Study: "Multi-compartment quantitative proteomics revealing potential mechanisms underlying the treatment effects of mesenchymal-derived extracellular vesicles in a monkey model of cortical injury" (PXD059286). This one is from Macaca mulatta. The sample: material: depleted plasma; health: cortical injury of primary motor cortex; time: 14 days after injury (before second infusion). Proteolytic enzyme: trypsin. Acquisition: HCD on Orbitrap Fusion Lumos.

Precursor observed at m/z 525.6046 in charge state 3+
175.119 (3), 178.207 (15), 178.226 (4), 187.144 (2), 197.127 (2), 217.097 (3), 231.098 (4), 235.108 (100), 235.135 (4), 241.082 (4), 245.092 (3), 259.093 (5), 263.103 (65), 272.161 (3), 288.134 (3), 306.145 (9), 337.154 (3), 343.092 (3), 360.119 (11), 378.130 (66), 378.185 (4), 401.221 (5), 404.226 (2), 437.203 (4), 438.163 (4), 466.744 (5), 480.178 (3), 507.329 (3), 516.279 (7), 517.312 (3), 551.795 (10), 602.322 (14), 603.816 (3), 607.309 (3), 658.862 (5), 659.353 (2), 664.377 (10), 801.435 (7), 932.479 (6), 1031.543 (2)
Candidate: EELTAVMHFLTQR 0.99
Modified residues: none
Elemental formula: C69H111N19O21S
Theoretical neutral mass: 1573.7923 Da
Intensity explained: 23%
Bonds covered: 10 of 12
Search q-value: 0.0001
Residues the ladder does not order: T11-Q12
Peak assignments: {"175.119": "y1", "231.098": "a2", "241.082": "b2-H2O", "259.093": "b2", "272.161": "int TAV", "401.221": "y6^2", "404.226": "y3", "466.744": "y7^2", "516.279": "y8^2", "517.312": "y4", "551.795": "y9^2", "602.322": "y10^2", "658.862": "y11^2", "664.377": "y5", "801.435": "y6", "932.479": "y7", "1031.543": "y8"}